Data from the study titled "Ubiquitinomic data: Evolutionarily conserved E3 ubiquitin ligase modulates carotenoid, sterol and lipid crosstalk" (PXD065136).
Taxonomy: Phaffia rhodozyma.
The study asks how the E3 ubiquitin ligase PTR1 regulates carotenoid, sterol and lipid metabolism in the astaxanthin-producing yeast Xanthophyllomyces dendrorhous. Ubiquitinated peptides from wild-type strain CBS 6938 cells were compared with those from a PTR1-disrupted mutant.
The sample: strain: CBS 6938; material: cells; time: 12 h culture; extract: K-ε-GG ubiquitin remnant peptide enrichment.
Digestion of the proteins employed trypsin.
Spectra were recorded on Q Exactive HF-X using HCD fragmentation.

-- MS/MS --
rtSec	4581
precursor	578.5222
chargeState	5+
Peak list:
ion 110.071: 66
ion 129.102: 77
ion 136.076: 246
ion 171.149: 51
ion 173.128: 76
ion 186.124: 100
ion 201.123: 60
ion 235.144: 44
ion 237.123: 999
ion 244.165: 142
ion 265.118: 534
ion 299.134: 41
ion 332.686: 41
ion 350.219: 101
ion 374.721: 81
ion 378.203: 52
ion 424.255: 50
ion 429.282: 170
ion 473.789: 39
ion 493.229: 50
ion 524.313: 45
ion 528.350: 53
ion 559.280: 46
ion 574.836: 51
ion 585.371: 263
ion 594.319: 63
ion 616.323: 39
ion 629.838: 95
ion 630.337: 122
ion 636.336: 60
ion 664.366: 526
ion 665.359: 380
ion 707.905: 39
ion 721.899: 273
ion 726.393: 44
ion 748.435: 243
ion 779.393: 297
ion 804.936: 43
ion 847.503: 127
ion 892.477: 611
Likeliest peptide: VLHFQTPQVHAALPSNTTVVYGVGKPK (firm)
PTMs: none
Calculated mass: 2887.5708 Da
Error: +1.3 ppm
Taxon: Phaffia rhodozyma
Observed mass: 2887.575 Da
Explained peaks:
imm(H) 110.071
y1-H2O 129.102
imm(Y) 136.076
y2 244.165
int PSN 299.134
b3 350.219
y7++ 374.721
y8++ 424.255
y4 429.282
y9++ 473.789
y10++ 524.313
y5 528.350
y11++ 574.836
y6 585.371
b10++ 594.319
b11++ 629.838
b11++ iso1 630.337
b12++ 665.359
b13++ 721.899
b6 726.393
y7 748.435
b15-H2O++ 804.936
y8 847.503
Likely also present: TYLDPSSFVK (2+), giving b2 265.118, b3 378.203, b4 493.229, y6 664.366, y7 779.393, y8 892.477